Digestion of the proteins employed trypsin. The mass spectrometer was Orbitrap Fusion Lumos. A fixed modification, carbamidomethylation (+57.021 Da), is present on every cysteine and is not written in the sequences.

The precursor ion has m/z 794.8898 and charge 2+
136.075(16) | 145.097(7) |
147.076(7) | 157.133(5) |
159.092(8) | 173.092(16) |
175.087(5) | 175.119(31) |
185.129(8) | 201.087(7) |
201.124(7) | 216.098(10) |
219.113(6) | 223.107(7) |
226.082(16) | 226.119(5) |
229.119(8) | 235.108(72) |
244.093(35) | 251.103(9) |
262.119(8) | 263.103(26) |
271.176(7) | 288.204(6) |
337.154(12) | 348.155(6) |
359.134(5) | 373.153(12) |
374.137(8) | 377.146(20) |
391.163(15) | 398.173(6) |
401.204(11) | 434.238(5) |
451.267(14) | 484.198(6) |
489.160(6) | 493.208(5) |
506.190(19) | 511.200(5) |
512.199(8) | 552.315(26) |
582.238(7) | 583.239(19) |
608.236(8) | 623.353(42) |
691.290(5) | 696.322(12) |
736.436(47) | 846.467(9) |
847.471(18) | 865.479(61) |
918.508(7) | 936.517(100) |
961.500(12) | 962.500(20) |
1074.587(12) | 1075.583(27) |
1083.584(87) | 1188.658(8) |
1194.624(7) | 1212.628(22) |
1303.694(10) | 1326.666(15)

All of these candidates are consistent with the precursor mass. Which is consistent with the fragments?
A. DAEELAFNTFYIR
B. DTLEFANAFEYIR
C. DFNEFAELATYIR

C, which is DFNEFAELATYIR. b and y ions matched in the spectrum: 3 for A, 3 for B and 14 for C.

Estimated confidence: 99%
Assigned peaks:
| m/z | ion |
|---|---|
| 136.075 | imm(Y) |
| 145.097 | int(AT-CO) |
| 157.133 | int(LA-CO) |
| 173.092 | int(AT) |
| 175.119 | y1 |
| 185.129 | int(LA) |
| 201.087 | int(AE) |
| 216.098 | int(NE-CO) |
| 219.113 | int(FA) |
| 226.082 | int(NE-H2O) |
| 235.108 | a2 |
| 244.093 | int(NE) |
| 262.119 | int(FN) |
| 263.103 | b2 |
| 271.176 | y2-NH3 |
| 288.204 | y2 |
| 348.155 | int(EFA) |
| 359.134 | b3-H2O |
| 373.153 | int(FNE-H2O) |
| 377.146 | b3 |
| 391.163 | int(FNE) |
| 434.238 | y3-NH3 |
| 451.267 | y3 |
| 489.160 | b4-NH3 |
| 506.190 | b4 |
| 552.315 | y4 |
| 623.353 | y5 |
| 736.436 | y6 |
| 847.471 | y7-H2O |
| 865.479 | y7 |
| 918.508 | y8-H2O |
| 936.517 | y8 |
| 1083.584 | y9 |
| 1194.624 | y10-H2O |
| 1212.628 | y10 |
| 1326.666 | y11 |